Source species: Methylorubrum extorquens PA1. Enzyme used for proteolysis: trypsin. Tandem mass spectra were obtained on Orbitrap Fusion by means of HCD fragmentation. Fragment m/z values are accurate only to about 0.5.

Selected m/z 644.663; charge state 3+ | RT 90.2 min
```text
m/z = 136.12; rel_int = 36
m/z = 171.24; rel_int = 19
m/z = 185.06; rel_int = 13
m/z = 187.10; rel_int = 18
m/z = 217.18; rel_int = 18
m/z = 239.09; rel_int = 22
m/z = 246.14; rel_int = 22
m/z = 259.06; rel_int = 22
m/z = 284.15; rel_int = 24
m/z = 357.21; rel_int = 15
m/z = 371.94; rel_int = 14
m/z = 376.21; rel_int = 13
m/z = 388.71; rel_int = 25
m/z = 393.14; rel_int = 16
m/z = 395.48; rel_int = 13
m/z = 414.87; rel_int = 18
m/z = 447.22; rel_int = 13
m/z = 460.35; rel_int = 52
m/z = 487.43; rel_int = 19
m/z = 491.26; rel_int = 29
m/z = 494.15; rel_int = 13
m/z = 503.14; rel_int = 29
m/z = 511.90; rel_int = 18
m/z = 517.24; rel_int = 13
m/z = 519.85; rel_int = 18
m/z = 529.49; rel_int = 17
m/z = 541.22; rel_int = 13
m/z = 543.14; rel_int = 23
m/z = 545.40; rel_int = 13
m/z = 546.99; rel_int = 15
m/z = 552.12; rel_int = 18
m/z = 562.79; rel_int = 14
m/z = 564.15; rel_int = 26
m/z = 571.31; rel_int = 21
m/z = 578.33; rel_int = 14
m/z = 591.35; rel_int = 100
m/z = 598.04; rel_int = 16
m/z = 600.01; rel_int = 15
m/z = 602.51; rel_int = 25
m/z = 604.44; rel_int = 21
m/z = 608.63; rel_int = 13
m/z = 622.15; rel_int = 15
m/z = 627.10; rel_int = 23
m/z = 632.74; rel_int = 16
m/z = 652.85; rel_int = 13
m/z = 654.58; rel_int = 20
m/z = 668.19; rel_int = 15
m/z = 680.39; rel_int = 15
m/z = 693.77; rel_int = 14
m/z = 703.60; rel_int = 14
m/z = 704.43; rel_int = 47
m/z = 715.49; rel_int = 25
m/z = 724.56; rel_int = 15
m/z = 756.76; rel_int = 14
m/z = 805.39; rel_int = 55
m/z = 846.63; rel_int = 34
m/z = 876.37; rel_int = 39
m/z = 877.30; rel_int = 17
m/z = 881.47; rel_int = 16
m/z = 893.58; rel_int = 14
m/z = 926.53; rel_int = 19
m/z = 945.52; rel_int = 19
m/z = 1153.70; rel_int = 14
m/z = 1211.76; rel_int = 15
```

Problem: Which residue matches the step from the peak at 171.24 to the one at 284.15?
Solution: gap=112.91; residue=leucine or isoleucine (L/I); residue mass=113.08

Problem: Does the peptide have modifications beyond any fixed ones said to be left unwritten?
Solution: No modification to report.

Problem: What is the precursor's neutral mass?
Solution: 1930.967 Da, found by subtracting 1.00728 from the m/z and multiplying the difference by 3.

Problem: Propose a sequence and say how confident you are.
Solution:
1. VAIMGGSYGGYATLMALTR (99%)

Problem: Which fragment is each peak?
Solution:
| m/z | ion |
|---|---|
| 136.12 | immonium Y |
| 171.24 | b2 |
| 259.06 | y2-NH3 |
| 284.15 | b3 |
| 447.22 | b10(2+) |
| 460.35 | y4 |
| 564.15 | b12(2+) |
| 591.35 | y5 |
| 704.43 | y6 |
| 805.39 | y7 |
| 876.37 | y8 |
| 877.30 | y8 13C |
| 881.47 | y17(2+) |
| 893.58 | b10 |
| 1153.70 | y11 |

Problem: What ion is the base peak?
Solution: The peak at m/z 591.35 is assigned to y5, which represents the last 5 residues (MALTR), charge 1+.

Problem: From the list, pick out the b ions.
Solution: b2, b3, b10 and b12.